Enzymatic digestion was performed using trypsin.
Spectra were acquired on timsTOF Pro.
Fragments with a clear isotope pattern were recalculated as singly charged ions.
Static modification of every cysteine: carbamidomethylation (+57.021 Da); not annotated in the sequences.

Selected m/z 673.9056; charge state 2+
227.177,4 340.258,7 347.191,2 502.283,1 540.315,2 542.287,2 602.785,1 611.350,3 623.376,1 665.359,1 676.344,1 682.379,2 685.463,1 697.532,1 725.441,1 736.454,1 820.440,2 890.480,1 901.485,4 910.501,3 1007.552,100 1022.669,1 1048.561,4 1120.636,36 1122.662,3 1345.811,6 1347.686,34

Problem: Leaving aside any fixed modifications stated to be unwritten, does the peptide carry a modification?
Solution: Yes; hydroxyisobutyrylation on K9.

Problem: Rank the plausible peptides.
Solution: LLLPGELAK(+86.04)HAV
Chance of being right: 90%

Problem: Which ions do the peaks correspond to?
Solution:
b2: 227.18
b3: 340.26
y4: 540.32
y5: 611.35
b6: 623.38
int. PGELAK(+86.04): 682.38
b7: 736.45
y8: 910.50
y9: 1007.55
y10: 1120.64

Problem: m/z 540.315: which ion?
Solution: The identity of the m/z 540.315 peak is y4: the last 4 residues (KHAV), charge 1+.